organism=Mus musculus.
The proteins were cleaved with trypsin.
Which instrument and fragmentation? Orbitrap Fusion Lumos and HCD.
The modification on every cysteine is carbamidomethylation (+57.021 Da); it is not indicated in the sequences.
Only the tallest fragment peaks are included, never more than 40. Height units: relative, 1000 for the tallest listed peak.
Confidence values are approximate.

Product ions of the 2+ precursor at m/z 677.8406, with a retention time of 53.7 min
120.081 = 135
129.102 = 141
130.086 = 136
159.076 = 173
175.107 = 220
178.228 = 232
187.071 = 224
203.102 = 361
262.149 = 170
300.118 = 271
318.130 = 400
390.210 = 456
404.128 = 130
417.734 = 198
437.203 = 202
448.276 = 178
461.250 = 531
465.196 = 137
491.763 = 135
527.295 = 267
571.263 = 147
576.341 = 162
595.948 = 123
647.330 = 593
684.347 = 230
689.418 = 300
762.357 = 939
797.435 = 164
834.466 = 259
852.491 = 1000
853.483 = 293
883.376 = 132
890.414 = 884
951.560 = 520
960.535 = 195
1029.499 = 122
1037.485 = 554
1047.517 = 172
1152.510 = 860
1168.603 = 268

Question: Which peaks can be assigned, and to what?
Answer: 129.102: y1-H2O+, 130.086: y1-NH3+, 159.076: a2+, 187.071: b2+, 404.128: b4+, 417.734: y7-H2O++, 448.276: y4+, 576.341: y5+, 689.418: y6+, 834.466: y7-H2O+, 852.491: y7+, 951.560: y8+, 1168.603: y10+

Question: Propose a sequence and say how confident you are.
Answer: GEGCVYLQTSLK
How sure: 99%
Runners-up: nothing close